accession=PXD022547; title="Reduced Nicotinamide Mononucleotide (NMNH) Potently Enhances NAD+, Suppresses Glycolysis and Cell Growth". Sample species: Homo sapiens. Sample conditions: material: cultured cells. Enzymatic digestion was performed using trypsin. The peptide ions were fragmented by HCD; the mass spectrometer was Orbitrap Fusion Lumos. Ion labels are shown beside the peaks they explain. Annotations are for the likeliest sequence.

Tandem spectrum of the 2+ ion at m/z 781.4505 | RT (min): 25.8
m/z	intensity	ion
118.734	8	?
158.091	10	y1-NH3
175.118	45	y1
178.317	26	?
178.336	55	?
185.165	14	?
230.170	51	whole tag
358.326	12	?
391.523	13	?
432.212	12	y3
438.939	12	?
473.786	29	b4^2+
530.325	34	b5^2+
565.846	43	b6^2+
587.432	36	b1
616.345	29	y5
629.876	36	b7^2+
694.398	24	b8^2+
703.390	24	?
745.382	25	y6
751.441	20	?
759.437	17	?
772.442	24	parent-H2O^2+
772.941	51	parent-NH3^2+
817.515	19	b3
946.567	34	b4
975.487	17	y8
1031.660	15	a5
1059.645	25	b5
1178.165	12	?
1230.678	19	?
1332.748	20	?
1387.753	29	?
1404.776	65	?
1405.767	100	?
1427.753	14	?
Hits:
1. [+229.1629]-K[+229.1629]TEEIAQER: near certain
Elemental formula: C61[13C]8H118N16[15N]2O22
Calculated monoisotopic mass: 1560.8877 Da
Share of listed intensity explained: 55%
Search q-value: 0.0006
Order taken from the database: T2-E3